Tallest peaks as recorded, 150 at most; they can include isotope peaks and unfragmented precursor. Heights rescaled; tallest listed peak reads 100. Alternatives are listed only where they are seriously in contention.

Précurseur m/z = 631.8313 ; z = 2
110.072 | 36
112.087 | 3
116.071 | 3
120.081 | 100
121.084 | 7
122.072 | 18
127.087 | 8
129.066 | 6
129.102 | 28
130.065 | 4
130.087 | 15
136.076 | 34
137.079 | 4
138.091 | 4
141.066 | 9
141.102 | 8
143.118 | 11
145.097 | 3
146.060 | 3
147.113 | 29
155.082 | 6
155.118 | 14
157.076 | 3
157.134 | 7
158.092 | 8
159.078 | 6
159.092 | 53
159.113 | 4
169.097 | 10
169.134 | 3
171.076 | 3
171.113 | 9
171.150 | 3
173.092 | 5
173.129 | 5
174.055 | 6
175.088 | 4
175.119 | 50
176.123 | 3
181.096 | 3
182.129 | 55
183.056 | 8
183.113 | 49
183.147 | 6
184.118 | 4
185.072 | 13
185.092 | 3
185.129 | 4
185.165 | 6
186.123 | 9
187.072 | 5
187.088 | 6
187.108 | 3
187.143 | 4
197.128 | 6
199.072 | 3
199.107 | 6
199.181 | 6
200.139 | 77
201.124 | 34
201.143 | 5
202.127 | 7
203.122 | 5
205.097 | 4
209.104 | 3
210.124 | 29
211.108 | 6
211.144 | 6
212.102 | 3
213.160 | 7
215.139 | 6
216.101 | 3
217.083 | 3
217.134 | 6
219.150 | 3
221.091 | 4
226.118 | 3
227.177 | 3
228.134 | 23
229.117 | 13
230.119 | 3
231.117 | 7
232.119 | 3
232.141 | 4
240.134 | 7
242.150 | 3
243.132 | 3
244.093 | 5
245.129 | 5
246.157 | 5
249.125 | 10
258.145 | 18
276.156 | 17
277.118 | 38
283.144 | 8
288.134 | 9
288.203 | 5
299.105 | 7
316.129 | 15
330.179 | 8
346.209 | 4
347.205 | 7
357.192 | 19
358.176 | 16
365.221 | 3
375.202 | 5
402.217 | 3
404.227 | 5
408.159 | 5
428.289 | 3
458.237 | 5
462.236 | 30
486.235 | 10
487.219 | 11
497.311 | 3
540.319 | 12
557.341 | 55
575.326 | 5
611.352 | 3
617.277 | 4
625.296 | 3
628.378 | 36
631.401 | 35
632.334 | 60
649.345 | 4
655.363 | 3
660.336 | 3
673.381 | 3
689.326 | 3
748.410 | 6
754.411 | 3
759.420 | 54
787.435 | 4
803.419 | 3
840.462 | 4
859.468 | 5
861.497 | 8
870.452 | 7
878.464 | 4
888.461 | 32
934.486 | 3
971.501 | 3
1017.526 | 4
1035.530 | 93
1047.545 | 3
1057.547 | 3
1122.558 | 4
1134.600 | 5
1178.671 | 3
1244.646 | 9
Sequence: QVFEMAPLTAR
Estimated probability: 99%
Not ruled out: none close
PTMs: none | Molecular formula: C56H91N15O16S | Calculated monoisotopic mass: 1261.6489 Da | Share of listed intensity explained: 45% | Backbone bonds with an ion: 9 of 10 | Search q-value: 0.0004 | Protein: Non-lysosomal glucosylceramidase (LOC118282121, A0A9R0DKS0) | Position in protein: 43-53 | Taxon: Spodoptera frugiperda | Order not fixed by the main ion series: P7-L8
Peak identities:
112.087 imm R-NH3
120.081 imm F
121.084 imm F M+1
141.102 AP-CO internal
145.097 TA-CO internal
155.082 TA-H2O internal
158.092 y1-NH3
169.097 AP internal
173.092 TA internal
175.119 y1
176.123 y1 M+1
183.147 PL-CO internal
187.143 LT-CO internal
197.128 LT-H2O internal
200.139 a2
201.143 a2 M+1
210.124 b2-H2O
211.108 b2-NH3
211.144 PL internal
215.139 LT internal
228.134 b2
246.157 y2
249.125 FE-CO internal
277.118 FE internal
330.179 y3-NH3
347.205 y3
357.192 b3-H2O
358.176 b3-NH3
375.202 b3
408.159 FEM internal
486.235 b4-H2O
487.219 b4-NH3
540.319 y5-NH3
557.341 y5
611.352 y6-NH3
617.277 b5-H2O
628.378 y6
759.420 y7
870.452 y8-H2O
888.461 y8
1035.530 y9
1134.600 y10

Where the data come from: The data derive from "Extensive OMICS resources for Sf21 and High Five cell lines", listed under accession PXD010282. Organisms in this study: Spodoptera frugiperda and Trichoplusia ni. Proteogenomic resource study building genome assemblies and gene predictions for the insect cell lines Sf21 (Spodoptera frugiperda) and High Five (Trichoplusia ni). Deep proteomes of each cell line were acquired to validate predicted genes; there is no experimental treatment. Sample conditions: strain: Sf21; material: cells; extract: tryptic peptides, high pH reversed-phase prefractionated; method: MaxQuant Andromeda peak list, HCD FTMS. Proteins were digested with trypsin. Fragment peaks have been charge-reduced to 1+ wherever their charge could be determined.